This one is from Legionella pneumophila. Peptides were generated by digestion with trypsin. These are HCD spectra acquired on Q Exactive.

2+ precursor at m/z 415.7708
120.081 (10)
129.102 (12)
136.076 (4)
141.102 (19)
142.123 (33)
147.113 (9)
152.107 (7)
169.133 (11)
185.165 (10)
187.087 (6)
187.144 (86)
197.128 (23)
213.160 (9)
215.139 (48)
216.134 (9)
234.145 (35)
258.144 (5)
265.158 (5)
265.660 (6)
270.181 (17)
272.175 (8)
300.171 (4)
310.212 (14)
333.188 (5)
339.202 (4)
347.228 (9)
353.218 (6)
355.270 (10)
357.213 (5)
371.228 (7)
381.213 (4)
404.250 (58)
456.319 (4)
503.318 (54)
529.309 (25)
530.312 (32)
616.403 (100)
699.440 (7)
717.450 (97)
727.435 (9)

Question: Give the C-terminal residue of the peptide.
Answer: That is lysine (K).

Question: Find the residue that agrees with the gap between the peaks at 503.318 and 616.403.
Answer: It works out to 113.085, which fits leucine or isoleucine (L/I) (residue mass 113.084).

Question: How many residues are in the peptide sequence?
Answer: It contains 8 residues.

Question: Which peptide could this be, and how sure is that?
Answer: ITLVGLSK
Probability: 0.99

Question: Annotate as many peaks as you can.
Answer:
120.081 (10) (n/a)
129.102 (12) (y1-H2O)
136.076 (4) (n/a)
141.102 (19) (n/a)
142.123 (33) (n/a)
147.113 (9) (y1)
152.107 (7) (n/a)
169.133 (11) (n/a)
185.165 (10) (internal LV-CO)
187.087 (6) (n/a)
187.144 (86) (a2)
197.128 (23) (b2-H2O)
213.160 (9) (internal LV)
215.139 (48) (b2)
216.134 (9) (y2-H2O)
234.145 (35) (y2)
258.144 (5) (internal GLS)
265.158 (5) (n/a)
265.660 (6) (n/a)
270.181 (17) (internal LVG)
272.175 (8) (n/a)
300.171 (4) (n/a)
310.212 (14) (b3-H2O)
333.188 (5) (n/a)
339.202 (4) (n/a)
347.228 (9) (y3)
353.218 (6) (n/a)
355.270 (10) (n/a)
357.213 (5) (internal VGLS)
371.228 (7) (internal TLVG)
381.213 (4) (n/a)
404.250 (58) (y4)
456.319 (4) (n/a)
503.318 (54) (y5)
529.309 (25) (n/a)
530.312 (32) (n/a)
616.403 (100) (y6)
699.440 (7) (y7-H2O)
717.450 (97) (y7)
727.435 (9) (n/a)